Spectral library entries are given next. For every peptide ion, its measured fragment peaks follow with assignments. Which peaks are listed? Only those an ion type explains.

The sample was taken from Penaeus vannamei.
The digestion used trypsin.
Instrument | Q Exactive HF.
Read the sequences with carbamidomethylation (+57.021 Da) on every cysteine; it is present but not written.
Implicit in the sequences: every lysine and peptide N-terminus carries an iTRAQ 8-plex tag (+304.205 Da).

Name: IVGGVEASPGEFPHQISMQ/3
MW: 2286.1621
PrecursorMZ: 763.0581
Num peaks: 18
102.0552 36 immonium E
104.0529 20 immonium M
110.0714 84 immonium H
130.0497 51 y1-NH3
147.0762 100 y1
278.1169 20 y2
284.1237 23 internal PGE
363.1778 24 y6-H2O²⁺
418.2909 89 b1
517.3588 45 b2
631.4089 67 b4
730.4722 47 b5
840.4046 19 y7
841.4100 20 y7+i
859.5154 52 b6
930.5493 21 b7
1017.5886 28 b8
1270.5906 23 y11
Certainty: 0.99